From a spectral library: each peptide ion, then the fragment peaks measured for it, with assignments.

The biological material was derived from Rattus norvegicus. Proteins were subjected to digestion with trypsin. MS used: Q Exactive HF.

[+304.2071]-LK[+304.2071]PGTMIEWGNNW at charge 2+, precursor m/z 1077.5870
```text
• mz:138.0549; relInt:82
• mz:159.0917; relInt:109; ion:W immonium
• mz:204.0866; relInt:43
• mz:229.0931; relInt:32; ion:internal NN
• mz:230.1702; relInt:58
• mz:233.1803; relInt:46
• mz:274.0920; relInt:27
• mz:302.1140; relInt:50; ion:y2-NH3
• mz:305.2145; relInt:97; ion:cleaved tag
• mz:319.1403; relInt:55; ion:y2
• mz:388.2879; relInt:73
• mz:390.3039; relInt:50; ion:a1
• mz:399.1301; relInt:29
• mz:416.1570; relInt:32; ion:y3-NH3
• mz:418.2986; relInt:166; ion:b1
• mz:456.1505; relInt:35
• mz:473.1762; relInt:33; ion:y4-NH3
• mz:629.2970; relInt:40; ion:internal PGTMIE
• mz:659.2567; relInt:29; ion:y5-NH3
• mz:676.2847; relInt:39; ion:y5
• mz:690.4654; relInt:90
• mz:693.4750; relInt:33
• mz:694.4783; relInt:57
• mz:718.4595; relInt:35
• mz:822.6058; relInt:100; ion:a2
• mz:850.6003; relInt:618; ion:b2
• mz:1004.6753; relInt:43; ion:b4
• mz:1061.5986; relInt:38
• mz:1079.6405; relInt:33
• mz:1101.4728; relInt:37
• mz:1105.7227; relInt:168; ion:b5
• mz:1189.7113; relInt:45
• mz:1192.7252; relInt:66
• mz:1208.7689; relInt:125; ion:a6
• mz:1218.7526; relInt:32; ion:b6-H2O
• mz:1236.7634; relInt:457; ion:b6
• mz:1287.5514; relInt:34; ion:y11-NH3
• mz:1304.5752; relInt:78; ion:y11
• mz:1318.7544; relInt:96
• mz:1321.8528; relInt:84; ion:a7
• mz:1322.7573; relInt:69
• mz:1349.8477; relInt:433; ion:b7
• mz:1450.8958; relInt:113; ion:a8
• mz:1478.8898; relInt:999; ion:b8
• mz:1504.8361; relInt:46
• mz:1636.9739; relInt:135; ion:a9
• mz:1664.9692; relInt:145; ion:b9
• mz:1675.9027; relInt:28
• mz:1678.9080; relInt:37
• mz:1721.9897; relInt:168; ion:b10
• mz:1790.9279; relInt:37
• mz:1791.0114; relInt:29
• mz:1792.9423; relInt:57
• mz:1808.0371; relInt:37; ion:a11
• mz:1836.0323; relInt:184; ion:b11
• mz:1905.0580; relInt:40
• mz:1922.0754; relInt:27
• mz:1933.0519; relInt:42; ion:b12-NH3
• mz:1951.0651; relInt:253
• mz:1994.0347; relInt:49
• mz:1998.0468; relInt:34
• mz:2092.1267; relInt:36
• mz:2109.1453; relInt:28
• mz:2137.1477; relInt:65
```
Probability correct: 0.99

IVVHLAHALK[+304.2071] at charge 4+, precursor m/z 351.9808
```text
• mz:110.0712; relInt:958; ion:H immonium
• mz:120.0807; relInt:49
• mz:157.1335; relInt:101
• mz:164.1183; relInt:35
• mz:166.0611; relInt:95
• mz:171.1492; relInt:366; ion:internal VV-CO
• mz:181.1083; relInt:56; ion:internal AH-CO
• mz:185.1648; relInt:154; ion:a2
• mz:199.1441; relInt:57; ion:internal VV
• mz:209.1033; relInt:150; ion:internal AH
• mz:209.1398; relInt:35; ion:internal VH-CO
• mz:213.1598; relInt:45; ion:b2
• mz:216.1293; relInt:110
• mz:220.1082; relInt:59
• mz:223.1553; relInt:144
• mz:230.1267; relInt:194
• mz:230.1701; relInt:52
• mz:237.1347; relInt:135; ion:internal VH
• mz:280.1405; relInt:74; ion:internal AHA
• mz:304.1767; relInt:159
• mz:305.2144; relInt:187; ion:cleaved tag
• mz:322.2409; relInt:110
• mz:336.2031; relInt:138; ion:internal VVH
• mz:350.1823; relInt:109
• mz:388.2883; relInt:49
• mz:393.2245; relInt:85; ion:internal LAHA
• mz:418.2991; relInt:35
• mz:421.2201; relInt:41
• mz:421.2560; relInt:66; ion:b8++
• mz:431.2516; relInt:57
• mz:442.2738; relInt:48
• mz:449.2874; relInt:73; ion:b4
• mz:450.3161; relInt:43
• mz:451.3199; relInt:999; ion:y1
• mz:459.2460; relInt:127; ion:internal HLAH
• mz:501.2926; relInt:237
• mz:502.2890; relInt:37
• mz:520.3244; relInt:85
• mz:530.2834; relInt:214
• mz:530.3192; relInt:116
• mz:541.3250; relInt:49
• mz:558.3146; relInt:236
• mz:564.4038; relInt:603; ion:y2
• mz:601.3561; relInt:34
• mz:615.3731; relInt:58
• mz:629.3518; relInt:81
• mz:629.3885; relInt:177
• mz:633.4079; relInt:52; ion:b6
• mz:635.4412; relInt:422; ion:y3
• mz:643.3674; relInt:225
• mz:657.3833; relInt:263
• mz:687.4132; relInt:48
• mz:699.4294; relInt:77
• mz:728.4205; relInt:82
• mz:742.4719; relInt:83; ion:a7
• mz:770.4669; relInt:45; ion:b7
• mz:772.5000; relInt:344; ion:y4
• mz:800.4962; relInt:52
• mz:843.5375; relInt:240; ion:y5
• mz:937.5551; relInt:154
• mz:956.6206; relInt:161; ion:y6
• mz:989.5389; relInt:78
• mz:1093.6797; relInt:553; ion:y7
• mz:1192.7480; relInt:93; ion:y8
```
Probability correct: 0.99